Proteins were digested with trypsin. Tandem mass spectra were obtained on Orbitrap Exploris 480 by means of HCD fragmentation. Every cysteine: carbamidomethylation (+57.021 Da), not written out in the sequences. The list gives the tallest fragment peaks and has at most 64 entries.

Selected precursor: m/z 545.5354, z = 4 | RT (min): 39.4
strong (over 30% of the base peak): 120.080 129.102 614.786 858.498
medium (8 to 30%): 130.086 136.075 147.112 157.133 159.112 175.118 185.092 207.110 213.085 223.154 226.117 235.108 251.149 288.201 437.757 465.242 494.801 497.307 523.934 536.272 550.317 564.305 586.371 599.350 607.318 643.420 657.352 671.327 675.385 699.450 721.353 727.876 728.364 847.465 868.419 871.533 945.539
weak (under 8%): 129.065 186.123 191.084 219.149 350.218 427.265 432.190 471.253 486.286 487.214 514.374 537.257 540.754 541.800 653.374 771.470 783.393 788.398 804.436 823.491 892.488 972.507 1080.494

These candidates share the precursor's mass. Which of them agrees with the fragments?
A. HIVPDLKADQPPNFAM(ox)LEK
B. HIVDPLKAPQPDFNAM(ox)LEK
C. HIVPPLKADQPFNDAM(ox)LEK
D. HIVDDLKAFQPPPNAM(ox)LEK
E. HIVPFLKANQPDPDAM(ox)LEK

The answer is B.

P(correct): 0.99
Matched peaks:
| m/z | ion |
|---|---|
| 120.08 | immonium F |
| 129.10 | y1-H2O |
| 251.15 | b2 |
| 465.24 | b4 |
| 223.15 | a2 |
| 147.11 | y1 |
| 550.32 | b10++ |
| 437.76 | b8++ |
| 657.35 | y6-CH4SO |
| 536.27 | y4 |
| 130.09 | y1-NH3 |
| 721.35 | y6 |
| 868.42 | y7 |
| 607.32 | y5 |
| 675.39 | b6 |
| 540.75 | y9++ |
| 350.22 | b3 |
| 1080.49 | y9 |
| 486.29 | b9++ |
| 541.80 | b10-NH3++ |